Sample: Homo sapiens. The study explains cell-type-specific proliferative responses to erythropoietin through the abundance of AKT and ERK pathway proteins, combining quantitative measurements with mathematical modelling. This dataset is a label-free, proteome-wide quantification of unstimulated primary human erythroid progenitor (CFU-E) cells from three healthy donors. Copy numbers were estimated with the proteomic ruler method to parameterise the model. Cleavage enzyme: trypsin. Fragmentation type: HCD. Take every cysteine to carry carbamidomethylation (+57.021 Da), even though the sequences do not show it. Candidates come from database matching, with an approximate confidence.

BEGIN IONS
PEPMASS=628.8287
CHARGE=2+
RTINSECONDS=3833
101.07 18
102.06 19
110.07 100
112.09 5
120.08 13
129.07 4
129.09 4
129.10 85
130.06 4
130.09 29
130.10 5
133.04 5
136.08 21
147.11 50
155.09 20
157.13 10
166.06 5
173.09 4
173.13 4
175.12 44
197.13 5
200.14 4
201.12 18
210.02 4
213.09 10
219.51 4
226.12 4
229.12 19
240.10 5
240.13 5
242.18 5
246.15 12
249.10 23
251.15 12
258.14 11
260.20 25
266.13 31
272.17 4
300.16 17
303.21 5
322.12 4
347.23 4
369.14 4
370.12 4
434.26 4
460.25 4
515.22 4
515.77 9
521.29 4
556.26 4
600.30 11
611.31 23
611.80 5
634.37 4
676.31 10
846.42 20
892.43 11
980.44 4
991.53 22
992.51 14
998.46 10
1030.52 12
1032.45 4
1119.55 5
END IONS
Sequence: HQVEQ(deam)LSSSLK, probability 0.99
Mods: deamidation on Q5
Formula: C53H89N15O20
Monoisotopic mass: 1255.6408 Da
Backbone bonds with an ion: 7 of 10
Protein match: Nuclear mitotic apparatus protein 1 (NUMA1, Q14980)
Position in protein: 551-561
Taxon: Homo sapiens
Observed mass: 1255.643 Da
Stretches of unproven order: H1-Q2, V3-Q5
Ion assignments:
imm H	110.07
y1-H2O	129.10
y1	147.11
b2	266.13
y1-NH3	130.09
y2	260.20
b2-NH3	249.10
y9	991.53
imm E	102.06
imm Q	101.07
b8-H2O	892.43
y2-H2O	242.18
y5	521.29
y3	347.23
y6	634.37
b9-NH3	980.44
y4	434.26